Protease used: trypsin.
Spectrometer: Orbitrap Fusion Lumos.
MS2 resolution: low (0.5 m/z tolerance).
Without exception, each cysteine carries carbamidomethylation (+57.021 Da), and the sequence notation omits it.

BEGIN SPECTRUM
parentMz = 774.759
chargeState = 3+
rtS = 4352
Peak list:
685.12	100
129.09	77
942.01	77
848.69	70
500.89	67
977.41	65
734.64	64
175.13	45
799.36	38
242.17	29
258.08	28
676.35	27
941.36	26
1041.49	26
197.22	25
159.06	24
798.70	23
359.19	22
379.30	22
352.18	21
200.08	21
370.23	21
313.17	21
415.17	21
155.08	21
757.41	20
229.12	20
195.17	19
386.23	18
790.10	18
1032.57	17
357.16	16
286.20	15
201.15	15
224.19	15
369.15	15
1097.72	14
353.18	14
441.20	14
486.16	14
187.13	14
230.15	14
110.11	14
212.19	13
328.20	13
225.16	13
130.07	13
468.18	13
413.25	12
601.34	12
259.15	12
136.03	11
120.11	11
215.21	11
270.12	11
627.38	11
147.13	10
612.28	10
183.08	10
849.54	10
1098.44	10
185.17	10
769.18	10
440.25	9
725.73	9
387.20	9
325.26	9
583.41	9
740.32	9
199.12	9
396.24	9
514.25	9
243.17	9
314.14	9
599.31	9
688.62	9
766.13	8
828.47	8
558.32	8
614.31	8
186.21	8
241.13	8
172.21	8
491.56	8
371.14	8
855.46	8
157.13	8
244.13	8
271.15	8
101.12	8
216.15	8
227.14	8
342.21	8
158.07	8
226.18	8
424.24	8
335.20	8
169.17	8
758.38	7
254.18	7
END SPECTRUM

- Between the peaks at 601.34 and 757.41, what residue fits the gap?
  The gap is 156.07, which matches arginine (R), residue mass 156.10.

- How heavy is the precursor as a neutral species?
  2321.255 Da, the result of (m/z minus 1.00728) times 3.

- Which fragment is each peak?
  y12++ 685.12 | y15++ 848.69 | y8++ 500.89 | y17++ 977.41 | y13++ 734.64 | y1 175.13 | y14++ 799.36 | b2 242.17 | W immonium 159.06 | y3 359.19 | b3-H2O 352.18 | b3 370.23 | y6 757.41 | b2-H2O 224.19 | y19++ 1097.72 | b4 441.20 | y5 601.34 | b5 627.38 | b7 855.46 | y1-H2O 157.13 | a1 101.12 | b4-NH3 424.24 | y6 isotope 758.38

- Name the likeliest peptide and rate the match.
  KLQAWVEVPGVDQDRIEALR (0.99)

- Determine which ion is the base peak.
  Ion y12++ is the peak at m/z 685.12: the last 12 residues (PGVDQDRIEALR), charge 2+.